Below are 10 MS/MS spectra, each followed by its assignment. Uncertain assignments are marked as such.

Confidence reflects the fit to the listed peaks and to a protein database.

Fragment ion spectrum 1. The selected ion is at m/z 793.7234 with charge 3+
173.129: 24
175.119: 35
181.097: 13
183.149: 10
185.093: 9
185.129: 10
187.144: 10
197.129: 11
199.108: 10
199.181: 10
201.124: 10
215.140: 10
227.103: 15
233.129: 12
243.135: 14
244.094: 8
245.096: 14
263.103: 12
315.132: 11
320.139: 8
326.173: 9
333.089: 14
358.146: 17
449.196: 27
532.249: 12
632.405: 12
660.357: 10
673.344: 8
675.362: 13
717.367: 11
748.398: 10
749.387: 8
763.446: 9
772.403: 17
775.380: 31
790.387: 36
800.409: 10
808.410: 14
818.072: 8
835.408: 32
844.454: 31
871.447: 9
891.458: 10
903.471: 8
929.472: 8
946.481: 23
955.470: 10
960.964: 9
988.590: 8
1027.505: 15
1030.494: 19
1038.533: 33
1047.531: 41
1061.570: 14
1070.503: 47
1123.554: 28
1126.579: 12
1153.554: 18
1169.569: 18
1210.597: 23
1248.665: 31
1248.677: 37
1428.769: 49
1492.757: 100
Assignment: MPEVN[Deamidated]EAIPM[Oxidation]PLGHGALEIGER as its M+2 isotope (prob. 0.55)
Peak labels: y1+ 175.12, y3++ 181.10, y8+ 844.45, y10+ 1038.53, y12+ 1248.67, y14+ 1492.76, y17++ 903.47, y18++ 960.96, y21++ 1123.55, b3+ 358.15, y14-CH4SO+ 1428.77, internal-PEV 326.17

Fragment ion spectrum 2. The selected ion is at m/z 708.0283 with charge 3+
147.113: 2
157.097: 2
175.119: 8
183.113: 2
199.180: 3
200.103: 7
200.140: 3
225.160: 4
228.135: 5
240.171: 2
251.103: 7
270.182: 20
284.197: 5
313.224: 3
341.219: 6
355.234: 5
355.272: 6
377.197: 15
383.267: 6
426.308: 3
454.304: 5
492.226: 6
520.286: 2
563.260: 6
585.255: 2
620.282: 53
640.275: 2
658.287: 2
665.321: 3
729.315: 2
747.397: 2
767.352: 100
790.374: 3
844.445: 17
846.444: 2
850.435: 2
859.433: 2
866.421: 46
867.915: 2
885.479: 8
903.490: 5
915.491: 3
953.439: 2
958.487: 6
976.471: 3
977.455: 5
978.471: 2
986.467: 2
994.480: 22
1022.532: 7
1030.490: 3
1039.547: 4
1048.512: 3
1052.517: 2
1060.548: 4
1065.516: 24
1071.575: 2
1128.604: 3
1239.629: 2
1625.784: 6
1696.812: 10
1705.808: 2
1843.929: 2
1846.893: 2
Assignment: VGLIAGSGGSSK[Carbamyl]AQVFGADAMR (prob. 0.90)
Calculated monoisotopic mass: 2121.0637 Da
Peak labels: y1+ 175.12, y3+ 377.20, y4+ 492.23, y5+ 563.26, y6+ 620.28, y7+ 767.35, y8+ 866.42, y9+ 994.48, y10+ 1065.52, b2+ 157.10, b3+ 270.18, b4+ 383.27, b5+ 454.30, b13+ 1128.60, y9-H2O+ 976.47, y9-NH3+ 977.46, b12-H2O+ 1039.55, b12-H2O++ 520.29, b14-NH3+ 1239.63, a4+ 355.27, a5+ 426.31, internal-AQ 200.10, internal-QV-CO 200.14, internal-QV 228.14, internal-GLI 284.20, internal-GLIA 355.23

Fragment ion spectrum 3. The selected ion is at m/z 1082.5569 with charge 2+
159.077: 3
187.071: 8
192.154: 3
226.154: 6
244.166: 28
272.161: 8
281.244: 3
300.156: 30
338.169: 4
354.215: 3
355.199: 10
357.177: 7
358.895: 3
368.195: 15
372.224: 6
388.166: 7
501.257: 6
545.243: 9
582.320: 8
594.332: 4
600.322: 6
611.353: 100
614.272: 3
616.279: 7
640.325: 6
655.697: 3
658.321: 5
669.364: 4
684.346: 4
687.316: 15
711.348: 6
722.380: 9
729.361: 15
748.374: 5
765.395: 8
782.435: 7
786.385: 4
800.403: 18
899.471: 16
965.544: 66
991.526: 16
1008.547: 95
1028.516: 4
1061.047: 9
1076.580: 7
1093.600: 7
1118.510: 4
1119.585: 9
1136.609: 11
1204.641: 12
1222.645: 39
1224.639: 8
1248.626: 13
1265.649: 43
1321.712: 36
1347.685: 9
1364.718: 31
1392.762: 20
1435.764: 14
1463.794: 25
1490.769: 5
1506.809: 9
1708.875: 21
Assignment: GEILGGMAAVEQPEK[Carbamyl]PAAQPK (prob. 0.90)
Calculated monoisotopic mass: 2163.0994 Da; Taxon: Enterobacter cloacae
Peak labels: y2+ 244.17, y3+ 372.22, y6+ 611.35, y9+ 1008.55, y10+ 1136.61, y11+ 1265.65, y12+ 1364.72, y13+ 1435.76, y14+ 1506.81, b2+ 187.07, b3+ 300.16, b7+ 658.32, b8+ 729.36, b9+ 800.40, b10+ 899.47, b11+ 1028.52, y2-H2O+ 226.15, y3-H2O+ 354.22, y3-NH3+ 355.20, y6-NH3+ 594.33, y9-NH3+ 991.53, y10-NH3+ 1119.59, y11-NH3+ 1248.63, y12-NH3+ 1347.69, b8-H2O+ 711.35, a2+ 159.08, a3+ 272.16, internal-VEQ 357.18, internal-PAAQ 368.20

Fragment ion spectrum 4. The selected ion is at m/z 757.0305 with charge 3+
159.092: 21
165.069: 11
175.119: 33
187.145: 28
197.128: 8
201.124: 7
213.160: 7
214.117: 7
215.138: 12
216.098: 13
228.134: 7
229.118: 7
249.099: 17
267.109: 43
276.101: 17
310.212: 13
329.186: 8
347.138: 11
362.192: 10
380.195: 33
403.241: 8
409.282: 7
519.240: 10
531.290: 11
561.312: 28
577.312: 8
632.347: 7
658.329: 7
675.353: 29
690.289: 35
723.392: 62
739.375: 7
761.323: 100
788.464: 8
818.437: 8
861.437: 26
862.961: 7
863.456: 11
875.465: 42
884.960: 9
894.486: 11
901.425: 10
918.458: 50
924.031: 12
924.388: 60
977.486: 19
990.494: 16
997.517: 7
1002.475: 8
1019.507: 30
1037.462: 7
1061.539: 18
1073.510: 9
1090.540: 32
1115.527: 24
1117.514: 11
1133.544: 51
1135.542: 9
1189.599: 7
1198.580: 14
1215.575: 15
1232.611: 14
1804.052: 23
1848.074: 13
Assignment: M[Oxidation]QASGAQAYLVNTGWNGTGK[Carbamyl]R (prob. 0.90)
Calculated monoisotopic mass: 2268.0706 Da
Peak labels: y1+ 175.12, y3+ 403.24, y5+ 561.31, y6+ 675.35, y7+ 861.44, y8+ 918.46, y9+ 1019.51, y10+ 1133.54, y11+ 1232.61, y20++ 1061.54, b2+ 276.10, b3+ 347.14, b7+ 690.29, b8+ 761.32, b9+ 924.39, b10+ 1037.46, y6-NH3+ 658.33, y8-NH3+ 901.43, y9-NH3+ 1002.48, y10-H2O+ 1115.53, y11-NH3+ 1215.58, internal-LV 213.16, internal-VN 214.12, internal-NT 216.10, imm. W 159.09

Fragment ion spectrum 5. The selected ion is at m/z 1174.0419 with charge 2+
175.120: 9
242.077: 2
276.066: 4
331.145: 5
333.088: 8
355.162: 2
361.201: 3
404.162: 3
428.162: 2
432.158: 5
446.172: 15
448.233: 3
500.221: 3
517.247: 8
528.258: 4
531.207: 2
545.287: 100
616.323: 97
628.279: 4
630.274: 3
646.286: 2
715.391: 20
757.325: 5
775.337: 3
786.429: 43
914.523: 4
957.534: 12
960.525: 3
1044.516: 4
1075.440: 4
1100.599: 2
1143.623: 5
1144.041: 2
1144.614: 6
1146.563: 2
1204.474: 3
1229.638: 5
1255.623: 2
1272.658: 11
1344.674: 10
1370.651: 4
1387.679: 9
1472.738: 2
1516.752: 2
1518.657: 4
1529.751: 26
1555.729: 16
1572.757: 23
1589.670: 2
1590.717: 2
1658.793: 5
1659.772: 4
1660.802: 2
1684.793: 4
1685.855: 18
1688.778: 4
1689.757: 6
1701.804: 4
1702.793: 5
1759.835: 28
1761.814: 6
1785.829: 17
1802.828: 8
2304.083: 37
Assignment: LGC[Carbamidomethyl]DVTEGQDEWK[Carbamyl]AVAPSWR (prob. 0.90)
Calculated monoisotopic mass: 2346.0699 Da
Peak labels: y1+ 175.12, y2+ 361.20, y3+ 448.23, y4+ 545.29, y5+ 616.32, y6+ 715.39, y7+ 786.43, y8+ 957.53, y9+ 1143.62, y10+ 1272.66, y11+ 1387.68, y13+ 1572.76, y14+ 1701.80, b3+ 331.15, b4+ 446.17, b6+ 646.29, b7+ 775.34, b10+ 1075.44, b11+ 1204.47, b16+ 1802.83, y4-NH3+ 528.26, y10-NH3+ 1255.62, y11-NH3+ 1370.65, y13-NH3+ 1555.73, y14-NH3+ 1684.79, y15-NH3+ 1785.83, b4-H2O+ 428.16, b6-H2O+ 628.28, b7-H2O+ 757.33, internal-C[Carbamidomethyl]D 276.07, internal-GC[Carbamidomethyl]D 333.09, internal-GC[Carbamidomethyl]DV 432.16, y14+ M+1 1702.79

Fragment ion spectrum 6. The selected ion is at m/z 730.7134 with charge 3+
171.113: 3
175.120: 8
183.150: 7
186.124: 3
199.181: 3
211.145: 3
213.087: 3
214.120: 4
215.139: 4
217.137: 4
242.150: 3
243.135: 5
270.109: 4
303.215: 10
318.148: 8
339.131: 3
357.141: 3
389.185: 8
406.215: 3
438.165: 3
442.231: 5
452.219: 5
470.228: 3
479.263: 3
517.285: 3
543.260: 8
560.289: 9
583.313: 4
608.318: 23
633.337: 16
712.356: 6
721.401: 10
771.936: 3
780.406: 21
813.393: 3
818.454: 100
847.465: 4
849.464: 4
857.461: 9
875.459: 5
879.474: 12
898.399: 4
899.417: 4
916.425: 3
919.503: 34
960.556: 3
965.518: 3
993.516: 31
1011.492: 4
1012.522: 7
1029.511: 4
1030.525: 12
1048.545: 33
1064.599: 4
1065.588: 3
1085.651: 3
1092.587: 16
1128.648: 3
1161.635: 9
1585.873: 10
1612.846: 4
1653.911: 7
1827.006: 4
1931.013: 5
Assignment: GLM[Oxidation]AK[Carbamyl]PDGSIIETPITANFR (prob. 0.90)
Calculated monoisotopic mass: 2189.1151 Da; Taxon: Enterobacter cloacae
Peak labels: y1+ 175.12, y5+ 608.32, y6+ 721.40, y7+ 818.45, y8+ 919.50, y9+ 1048.55, y10+ 1161.64, b2+ 171.11, b3+ 318.15, b4+ 389.19, b5+ 560.29, b9+ 916.43, b10+ 1029.51, y9-H2O+ 1030.53, y15-H2O+ 1612.85, b5-NH3+ 543.26, b10-H2O+ 1011.49, internal-PI-CO 183.15, internal-PI 211.15, internal-PD 213.09, internal-IT 215.14, internal-IE 243.14, internal-PDG 270.11, internal-PDGS 357.14, internal-PDGSI 470.23, internal-PDGSII 583.31

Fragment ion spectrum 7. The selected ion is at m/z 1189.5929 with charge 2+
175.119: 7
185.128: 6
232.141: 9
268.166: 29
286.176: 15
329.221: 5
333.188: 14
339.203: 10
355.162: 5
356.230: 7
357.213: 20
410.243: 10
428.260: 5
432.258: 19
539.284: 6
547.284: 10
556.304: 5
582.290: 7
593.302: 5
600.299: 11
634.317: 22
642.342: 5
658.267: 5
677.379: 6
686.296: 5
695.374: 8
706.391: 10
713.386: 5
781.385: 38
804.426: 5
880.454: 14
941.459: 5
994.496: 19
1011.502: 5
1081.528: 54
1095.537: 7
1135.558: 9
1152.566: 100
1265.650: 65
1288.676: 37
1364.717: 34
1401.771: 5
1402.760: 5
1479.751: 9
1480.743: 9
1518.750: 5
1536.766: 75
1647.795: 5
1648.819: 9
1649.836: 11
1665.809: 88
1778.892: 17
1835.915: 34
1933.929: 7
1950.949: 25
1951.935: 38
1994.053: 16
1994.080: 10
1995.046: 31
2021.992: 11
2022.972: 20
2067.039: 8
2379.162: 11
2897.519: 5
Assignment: ATLAAN[Deamidated]GIEGDVIASNVFSDVTGR (prob. 0.98)
Calculated monoisotopic mass: 2377.1761 Da; Taxon: Enterobacter cloacae
Peak labels: y1+ 175.12, y2+ 232.14, y3+ 333.19, y4+ 432.26, y5+ 547.28, y6+ 634.32, y7+ 781.39, y8+ 880.45, y9+ 994.50, y10+ 1081.53, y11+ 1152.57, y12+ 1265.65, y13+ 1364.72, y14+ 1479.75, y15+ 1536.77, y16+ 1665.81, y17+ 1778.89, y18+ 1835.92, y19+ 1950.95, y20+ 2021.99, y20++ 1011.50, b3+ 286.18, b4+ 357.21, b7+ 600.30, b8+ 713.39, y15-H2O+ 1518.75, y16-H2O+ 1647.80, y19-NH3+ 1933.93, b3-H2O+ 268.17, b4-H2O+ 339.20, b5-H2O+ 410.24, b7-H2O+ 582.29, b8-H2O+ 695.37, b12-H2O+ 1095.54, a4+ 329.22, internal-LA 185.13, y14+ M+1 1480.74

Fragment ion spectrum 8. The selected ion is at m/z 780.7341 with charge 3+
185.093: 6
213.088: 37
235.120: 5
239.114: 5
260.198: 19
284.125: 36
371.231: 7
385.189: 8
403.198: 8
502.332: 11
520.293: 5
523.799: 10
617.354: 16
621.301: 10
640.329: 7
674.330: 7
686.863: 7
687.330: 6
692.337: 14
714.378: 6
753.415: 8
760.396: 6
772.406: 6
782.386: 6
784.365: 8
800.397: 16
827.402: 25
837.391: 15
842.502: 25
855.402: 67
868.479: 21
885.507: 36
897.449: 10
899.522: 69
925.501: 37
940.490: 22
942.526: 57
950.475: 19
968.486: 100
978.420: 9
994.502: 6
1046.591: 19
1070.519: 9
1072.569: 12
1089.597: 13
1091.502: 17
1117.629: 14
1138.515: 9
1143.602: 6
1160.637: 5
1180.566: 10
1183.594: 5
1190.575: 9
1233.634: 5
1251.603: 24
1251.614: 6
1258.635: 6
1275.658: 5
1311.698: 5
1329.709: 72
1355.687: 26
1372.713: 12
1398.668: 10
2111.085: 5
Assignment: APHTLGDYLPDAFGPK[Carbamyl]DLEIK (prob. 0.90)
Calculated monoisotopic mass: 2339.1798 Da; Taxon: Enterobacter cloacae
Peak labels: y2+ 260.20, y5+ 617.35, y7+ 885.51, y8+ 942.53, y9+ 1089.60, y10+ 1160.64, y11+ 1275.66, y12+ 1372.71, y12++ 686.86, b5+ 520.29, b7+ 692.34, b8+ 855.40, b9+ 968.49, b11+ 1180.57, b12+ 1251.60, b13+ 1398.67, y3-H2O+ 371.23, y7-NH3+ 868.48, y8-NH3+ 925.50, y9-NH3+ 1072.57, y10-NH3+ 1143.60, y11-NH3+ 1258.64, y12-NH3+ 1355.69, b7-H2O+ 674.33, b8-H2O+ 837.39, b9-H2O+ 950.48, a8+ 827.40, a9+ 940.49, internal-PD-CO 185.09, internal-PD 213.09, internal-PH 235.12, internal-HT 239.11, internal-PDA 284.13, internal-PHTLGD 621.30

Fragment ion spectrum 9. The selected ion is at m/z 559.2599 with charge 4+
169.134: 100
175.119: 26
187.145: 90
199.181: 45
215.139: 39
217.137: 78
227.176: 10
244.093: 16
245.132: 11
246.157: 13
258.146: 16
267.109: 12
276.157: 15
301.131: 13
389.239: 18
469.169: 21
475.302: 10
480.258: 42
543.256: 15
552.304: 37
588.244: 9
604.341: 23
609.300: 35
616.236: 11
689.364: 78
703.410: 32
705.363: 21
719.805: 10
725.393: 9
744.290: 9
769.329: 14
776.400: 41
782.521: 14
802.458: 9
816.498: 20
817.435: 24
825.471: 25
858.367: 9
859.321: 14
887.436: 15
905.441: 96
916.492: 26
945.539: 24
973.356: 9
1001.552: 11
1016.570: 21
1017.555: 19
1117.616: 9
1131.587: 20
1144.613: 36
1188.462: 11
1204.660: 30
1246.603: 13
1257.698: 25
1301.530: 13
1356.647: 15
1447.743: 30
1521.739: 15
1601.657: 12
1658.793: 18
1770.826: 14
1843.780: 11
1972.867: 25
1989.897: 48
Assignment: IMSDEHFQN[Deamidated]GGTNIHYLEK (prob. 0.95)
Calculated monoisotopic mass: 2233.0110 Da
Peak labels: y2+ 276.16, y3+ 389.24, y4+ 552.30, y5+ 689.36, y6+ 802.46, y7+ 916.49, y8+ 1017.56, y10+ 1131.59, y11+ 1246.60, y13+ 1521.74, y14+ 1658.79, y17+ 1989.90, b2+ 245.13, y2-H2O+ 258.15, y12-H2O+ 1356.65, y15-NH3+ 1770.83, y17-NH3+ 1972.87, b12-NH3+ 1301.53, a2+ 217.14, internal-SDEH 469.17, internal-HYLE 543.26

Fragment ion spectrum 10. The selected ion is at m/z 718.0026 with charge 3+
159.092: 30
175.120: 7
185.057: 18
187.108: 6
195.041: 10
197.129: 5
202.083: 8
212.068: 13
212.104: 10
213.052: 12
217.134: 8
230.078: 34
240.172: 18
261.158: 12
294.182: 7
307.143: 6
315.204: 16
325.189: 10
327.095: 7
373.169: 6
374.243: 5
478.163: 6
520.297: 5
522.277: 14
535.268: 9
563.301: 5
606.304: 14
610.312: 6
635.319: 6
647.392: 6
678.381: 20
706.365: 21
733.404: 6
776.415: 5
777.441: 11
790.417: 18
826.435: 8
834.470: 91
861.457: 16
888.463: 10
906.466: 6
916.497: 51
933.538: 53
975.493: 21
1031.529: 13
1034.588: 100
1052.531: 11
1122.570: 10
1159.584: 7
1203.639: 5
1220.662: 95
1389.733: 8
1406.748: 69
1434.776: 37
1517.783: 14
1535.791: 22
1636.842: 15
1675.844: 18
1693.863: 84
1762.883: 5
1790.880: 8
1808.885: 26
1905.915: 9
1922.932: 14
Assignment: DNNN[Deamidated]GTEWWTVGVRPMFK (prob. 0.80) / DNN[Deamidated]NGTEWWTVGVRPMFK (prob. 0.10)
Peak labels (top candidate): y2+ 294.18, y4+ 522.28, y5+ 678.38, y6+ 777.44, y7+ 834.47, y8+ 933.54, y9+ 1034.59, y10+ 1220.66, y11+ 1406.75, y12+ 1535.79, y13+ 1636.84, y14+ 1693.86, y15+ 1808.89, y16+ 1922.93, b2+ 230.08, y10-NH3+ 1203.64, y11-NH3+ 1389.73, y12-H2O+ 1517.78, y14-H2O+ 1675.84, y15-H2O+ 1790.88, y16-NH3+ 1905.92, b2-H2O+ 212.07, b2-NH3+ 213.05, b3-NH3+ 327.10, a2+ 202.08, internal-WW 373.17, imm. W 159.09

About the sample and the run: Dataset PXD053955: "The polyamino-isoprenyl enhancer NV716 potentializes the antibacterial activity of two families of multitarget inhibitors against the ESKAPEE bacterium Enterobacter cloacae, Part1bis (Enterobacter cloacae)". Source species: Enterobacter cloacae. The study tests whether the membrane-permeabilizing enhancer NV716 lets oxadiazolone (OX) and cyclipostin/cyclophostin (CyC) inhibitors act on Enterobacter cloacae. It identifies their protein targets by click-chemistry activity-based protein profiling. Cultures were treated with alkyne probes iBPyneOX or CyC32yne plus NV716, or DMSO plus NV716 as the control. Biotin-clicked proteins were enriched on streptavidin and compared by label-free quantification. The protease here was trypsin. These spectra were measured on Q Exactive Plus. The software merged each recognised isotope cluster into one peak at charge 1.